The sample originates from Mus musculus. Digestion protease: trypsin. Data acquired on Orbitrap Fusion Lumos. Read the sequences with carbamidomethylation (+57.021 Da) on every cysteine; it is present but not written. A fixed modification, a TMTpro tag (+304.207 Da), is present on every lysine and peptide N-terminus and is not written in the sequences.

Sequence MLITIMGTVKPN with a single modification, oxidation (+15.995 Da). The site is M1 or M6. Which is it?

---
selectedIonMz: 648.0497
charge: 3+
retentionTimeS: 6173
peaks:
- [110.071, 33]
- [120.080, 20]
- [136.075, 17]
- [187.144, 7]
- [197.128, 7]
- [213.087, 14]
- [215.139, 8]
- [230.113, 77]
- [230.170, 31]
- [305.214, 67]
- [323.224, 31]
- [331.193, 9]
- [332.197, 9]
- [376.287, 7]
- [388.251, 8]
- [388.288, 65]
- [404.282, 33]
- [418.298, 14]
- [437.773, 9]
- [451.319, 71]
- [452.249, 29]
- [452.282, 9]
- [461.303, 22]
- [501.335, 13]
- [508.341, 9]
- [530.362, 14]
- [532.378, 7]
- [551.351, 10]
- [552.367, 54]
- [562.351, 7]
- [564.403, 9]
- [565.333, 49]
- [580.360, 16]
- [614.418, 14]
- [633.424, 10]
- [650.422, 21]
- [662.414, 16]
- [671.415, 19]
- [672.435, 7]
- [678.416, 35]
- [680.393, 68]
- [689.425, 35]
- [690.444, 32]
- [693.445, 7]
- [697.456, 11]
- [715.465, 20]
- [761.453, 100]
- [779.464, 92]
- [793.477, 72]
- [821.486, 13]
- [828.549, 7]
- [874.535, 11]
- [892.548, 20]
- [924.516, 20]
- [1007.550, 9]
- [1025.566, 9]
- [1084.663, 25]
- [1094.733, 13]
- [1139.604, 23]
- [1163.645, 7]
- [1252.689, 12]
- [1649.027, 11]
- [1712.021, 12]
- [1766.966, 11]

Ion evidence (b2 at 565.333, b3 at 678.416 and b4 at 779.464) fits M1, not M6. Site: M1. Peptide: M[+15.9949]LITIMGTVKPN.

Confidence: 99%
Fragment annotation:
y2	230.11
y3	662.41
b1	452.25
b2	565.33
b3	678.42
b4	779.46
b5	892.55
y2-NH3	213.09
b2-CH4SO	501.34
b3-CH4SO	614.42
b4-CH4SO	715.47
b4-H2O	761.45
b5-CH4SO	828.55
b5-H2O	874.54
b8-H2O	1163.65
b10-CH4SO	1649.03
a3	650.42
TVK internal	633.42
GTVK internal	690.44
intact tag	305.21